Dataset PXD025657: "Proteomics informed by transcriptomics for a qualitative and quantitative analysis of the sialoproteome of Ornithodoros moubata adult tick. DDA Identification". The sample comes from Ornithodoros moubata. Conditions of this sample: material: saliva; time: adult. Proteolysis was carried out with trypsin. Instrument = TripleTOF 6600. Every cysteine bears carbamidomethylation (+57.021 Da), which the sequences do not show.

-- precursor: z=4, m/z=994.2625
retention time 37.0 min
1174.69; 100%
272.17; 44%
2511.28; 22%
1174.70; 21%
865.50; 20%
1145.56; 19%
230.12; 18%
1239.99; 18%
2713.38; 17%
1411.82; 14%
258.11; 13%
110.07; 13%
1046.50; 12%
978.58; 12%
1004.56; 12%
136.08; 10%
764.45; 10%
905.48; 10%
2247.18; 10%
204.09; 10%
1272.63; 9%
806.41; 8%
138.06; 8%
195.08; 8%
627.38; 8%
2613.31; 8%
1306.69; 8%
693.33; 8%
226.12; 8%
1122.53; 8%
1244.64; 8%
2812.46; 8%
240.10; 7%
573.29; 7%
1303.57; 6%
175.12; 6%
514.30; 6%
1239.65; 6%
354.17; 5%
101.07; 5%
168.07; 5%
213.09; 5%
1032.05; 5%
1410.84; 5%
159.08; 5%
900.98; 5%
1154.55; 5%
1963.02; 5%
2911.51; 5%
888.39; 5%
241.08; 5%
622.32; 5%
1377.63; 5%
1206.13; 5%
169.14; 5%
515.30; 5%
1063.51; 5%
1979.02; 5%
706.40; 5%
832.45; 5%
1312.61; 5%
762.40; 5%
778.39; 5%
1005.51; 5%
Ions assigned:
m/z 175.12: y1 +R
m/z 272.17: y2 +P
m/z 514.30: y4 +LE
m/z 627.38: y5 +L
m/z 764.45: y6 +H
m/z 865.50: y7 +T
m/z 978.58: y8 +I
m/z 1174.69: y10 +PV
m/z 1410.84: y12 +HV
m/z 1963.02: y16
m/z 2247.18: y19 +GQV
m/z 2511.28: y21 +TY
m/z 1306.69: y22²⁺ +T
m/z 2713.38: y23 +T
m/z 2812.46: y24 +V
m/z 2911.51: y25 +V
m/z 1239.65: y32³⁺
m/z 258.11: b2 +QE
m/z 1063.51: b9
m/z 240.10: b2-H2O
m/z 241.08: b2-NH3
m/z 1046.50: b9-NH3
m/z 1145.56: b10-NH3
m/z 573.29: b10-NH3²⁺
m/z 1244.64: b11-NH3
m/z 622.32: b11-H2O²⁺
m/z 101.07: a1
m/z 230.12: a2
m/z 693.33: PQQTTH internal
m/z 110.07: imm. H
m/z 136.08: imm. Y
m/z 1239.99: y32³⁺ iso1
Leading candidate: QEPQQTTHLVVTTTYGQVYHHDHVPVITHLLEPR
Match probability: 99%
Elemental formula: C178H273N51O53 | Mass error: -0.7 ppm | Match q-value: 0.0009 | Observed mass: 3973.021 Da | Residues whose order the peaks leave open: Q1-E2, P3-L9, T14-Y15, G16-V18, Y19-D22, H23-V24, P25-V26, L31-E32